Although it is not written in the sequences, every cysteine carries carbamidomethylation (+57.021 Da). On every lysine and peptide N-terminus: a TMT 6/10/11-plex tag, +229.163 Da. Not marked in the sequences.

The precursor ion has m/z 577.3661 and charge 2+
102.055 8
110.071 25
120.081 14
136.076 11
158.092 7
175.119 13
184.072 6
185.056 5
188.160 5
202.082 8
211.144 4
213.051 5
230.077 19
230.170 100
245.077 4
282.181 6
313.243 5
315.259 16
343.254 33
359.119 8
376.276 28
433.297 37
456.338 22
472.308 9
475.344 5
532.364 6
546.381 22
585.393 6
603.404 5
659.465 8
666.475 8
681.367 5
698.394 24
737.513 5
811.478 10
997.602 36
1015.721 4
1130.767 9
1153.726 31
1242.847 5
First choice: LLPLAANGR
Confidence: secure, 99%
Other contenders: n/a
Molecular formula: C49[13C]4H93N14[15N]O13; Calculated monoisotopic mass: 1152.7182 Da; Precursor mass error: -0.5 ppm; Share of listed intensity explained: 48%; Bonds covered: 5 of 8; Species: Homo sapiens; Neutral mass: 1152.718 Da
Annotation:
102.055 8 none
110.071 25 none
120.081 14 none
136.076 11 none
158.092 7 y1-NH3
175.119 13 y1
184.072 6 none
185.056 5 none
188.160 5 none
202.082 8 none
211.144 4 none
213.051 5 none
230.077 19 none
230.170 100 cleaved tag
245.077 4 none
282.181 6 int(PLA)
313.243 5 none
315.259 16 a1
343.254 33 b1
359.119 8 none
376.276 28 none
433.297 37 none
456.338 22 b2
472.308 9 none
475.344 5 none
532.364 6 none
546.381 22 none
585.393 6 none
603.404 5 none
659.465 8 none
666.475 8 b4
681.367 5 y7-NH3
698.394 24 y7
737.513 5 b5
811.478 10 y8
997.602 36 none
1015.721 4 none
1130.767 9 none
1153.726 31 parent
1242.847 5 none

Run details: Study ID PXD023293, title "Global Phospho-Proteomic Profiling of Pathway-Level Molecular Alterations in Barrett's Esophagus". Sample species: Homo sapiens. Sample conditions: material: esophageal biopsy; multiplexed: Barrett's esophagus, paired adjacent normal and non-Barrett's control biopsies. The peptides come from proteins digested with trypsin. Instrument for these spectra: Q Exactive HF-X. Peaks come from MaxQuant's processed lists, in which most multiply charged fragments are given as 1+.